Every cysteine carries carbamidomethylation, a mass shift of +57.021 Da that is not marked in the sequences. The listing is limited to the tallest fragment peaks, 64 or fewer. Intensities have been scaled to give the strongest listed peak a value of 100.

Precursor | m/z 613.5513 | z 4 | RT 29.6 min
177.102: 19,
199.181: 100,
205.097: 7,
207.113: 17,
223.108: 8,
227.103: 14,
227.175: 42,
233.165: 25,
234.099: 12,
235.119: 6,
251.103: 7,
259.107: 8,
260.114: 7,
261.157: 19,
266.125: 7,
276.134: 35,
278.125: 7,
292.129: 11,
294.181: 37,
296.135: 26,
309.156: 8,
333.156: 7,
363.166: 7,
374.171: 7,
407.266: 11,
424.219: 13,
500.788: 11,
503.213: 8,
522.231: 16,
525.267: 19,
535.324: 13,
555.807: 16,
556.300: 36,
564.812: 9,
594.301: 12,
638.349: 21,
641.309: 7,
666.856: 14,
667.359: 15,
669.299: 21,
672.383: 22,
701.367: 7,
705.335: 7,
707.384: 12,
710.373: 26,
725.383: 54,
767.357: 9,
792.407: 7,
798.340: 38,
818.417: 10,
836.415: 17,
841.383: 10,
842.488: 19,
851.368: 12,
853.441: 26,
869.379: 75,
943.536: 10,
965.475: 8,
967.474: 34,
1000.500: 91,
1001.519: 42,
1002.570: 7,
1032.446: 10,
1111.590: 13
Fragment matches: 294.18 y2 +FK | 407.27 y3 +I | 535.32 y4 +Q | 672.38 y5 +H | 842.49 y7 +GL | 943.54 y8 +T | 500.79 y9++ +G | 564.81 y10++ +Q | 638.35 y11++ +F | 666.86 y12++ +G | 710.37 y13++ +S | 965.48 y17++ | 296.14 b3 +GTH | 522.23 b5 +PE | 669.30 b6 +F | 798.34 b7 +E | 869.38 b8 +A | 1032.45 b9 +Y | 1111.59 y10-NH3 | 555.81 y10-H2O++ | 556.30 y10-NH3++ | 701.37 y13-H2O++ | 818.42 y15-H2O++ | 278.13 b3-H2O | 851.37 b8-H2O | 841.38 a8 | 292.13 int. SGF | 333.16 int. GFQ | 374.17 int. PEF | 503.21 int. PEFE | 667.36 y12++ M+1
Candidate: GTHPEFEAYSGFQGTGLHQIFK [99%]
PTMs: none
Monoisotopic mass: 2450.1655 Da
Precursor mass error: +4.3 ppm
Intensity explained: 44%
Taxon: Coprothermobacter proteolyticus
Order not shown by the fragments: G1-H3, P4-E5, G16-L17, F21-K22

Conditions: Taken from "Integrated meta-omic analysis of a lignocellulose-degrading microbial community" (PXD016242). Sample details: organism: SEM1b microbial consortium (Ruminiclostridium thermocellum, Coprothermobacter proteolyticus, Methanothermobacter thermautotrophicus and others); material: cells from culture; medium: spruce cellulose medium; time: 13 h. The peptides result from digestion with trypsin. These are HCD spectra acquired on Q Exactive.